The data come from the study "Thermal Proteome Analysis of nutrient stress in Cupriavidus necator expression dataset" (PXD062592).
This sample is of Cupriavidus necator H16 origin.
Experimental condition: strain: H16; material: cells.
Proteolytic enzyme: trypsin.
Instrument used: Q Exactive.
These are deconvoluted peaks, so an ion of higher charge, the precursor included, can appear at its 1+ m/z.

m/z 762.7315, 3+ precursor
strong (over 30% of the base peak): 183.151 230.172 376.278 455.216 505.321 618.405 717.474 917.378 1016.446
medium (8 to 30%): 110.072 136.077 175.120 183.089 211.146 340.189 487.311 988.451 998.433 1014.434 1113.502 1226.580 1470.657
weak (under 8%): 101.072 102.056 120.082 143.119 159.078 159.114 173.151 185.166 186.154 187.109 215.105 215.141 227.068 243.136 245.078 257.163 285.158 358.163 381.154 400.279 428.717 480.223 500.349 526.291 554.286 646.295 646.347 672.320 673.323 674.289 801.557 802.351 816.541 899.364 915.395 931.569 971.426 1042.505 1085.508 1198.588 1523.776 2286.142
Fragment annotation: y1 +K(+229.16) 376.28, y2 +E 505.32, y3 +I 618.41, y4 +V 717.47, y5 +V 816.54, y6 +D 931.57, b2 +TG 159.08, b7 674.29, b8 +Q 802.35, b9 +D 917.38, b10 +V 1016.45, b11 +P 1113.50, b12 +L 1226.58, b14 +ED 1470.66, y2-H2O 487.31, b9-H2O 899.36, b10-H2O 998.43, a7 646.30, a10 988.45, a11 1085.51, a12 1198.59, int(PL-CO) 183.15, int(DV-CO) 187.11, int(PL) 211.15, int(DV) 215.11, int(LE-CO) 215.14, int(ED-H2O) 227.07, int(LE) 243.14, int(ED) 245.08, int(PLE) 340.19, int(LED) 358.16, int(HQD) 381.15, int(PLED) 455.22, int(HQDV) 480.22, int(PLEDV) 554.29, Imm-Q 101.07, Imm-E 102.06, Imm-H 110.07, Imm-F 120.08, tag ion 230.17
Top hit: TGSSGFHQDVPLEDVVIEK(+229.16)
Conf.: very strong, 99%
Modified residues: a TMT 6/10/11-plex tag on K19
Calculated monoisotopic mass: 2285.1742 Da
Bond coverage: 13 of 18
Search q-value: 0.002
Protein: Peptidyl-prolyl cis-trans isomerase (ppiB, Q0KCB2)
Location: 143-161
Organism: Cupriavidus necator
Neutral mass: 2285.173 Da
Stretches of unproven order: T1-G2, S3-H7